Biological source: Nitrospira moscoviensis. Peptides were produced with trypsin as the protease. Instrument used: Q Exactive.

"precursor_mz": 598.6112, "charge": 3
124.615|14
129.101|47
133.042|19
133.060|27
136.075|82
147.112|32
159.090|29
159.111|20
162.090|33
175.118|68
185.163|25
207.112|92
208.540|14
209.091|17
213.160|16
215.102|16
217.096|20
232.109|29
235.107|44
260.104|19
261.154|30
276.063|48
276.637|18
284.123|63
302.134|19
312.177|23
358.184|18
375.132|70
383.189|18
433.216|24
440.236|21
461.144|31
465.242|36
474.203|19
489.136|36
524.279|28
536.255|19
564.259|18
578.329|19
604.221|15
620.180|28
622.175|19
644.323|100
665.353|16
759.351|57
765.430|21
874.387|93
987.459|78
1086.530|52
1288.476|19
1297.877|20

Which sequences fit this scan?
FSVDC[Carbamidomethyl]VVLDDGFQHR, 0.99

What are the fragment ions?
* 133.042 = Imm-C(cam)
* 175.118 = y1
* 207.112 = a2
* 217.096 = b2-H2O
* 235.107 = b2
* 284.123 = SVD-H2O internal
* 302.134 = SVD internal
* 312.177 = y2
* 375.132 = VDC[Carbamidomethyl] internal
* 440.236 = y3
* 474.203 = VDC[Carbamidomethyl]V internal
* 644.323 = y5
* 759.351 = y6
* 874.387 = y7
* 987.459 = y8
* 1086.530 = y9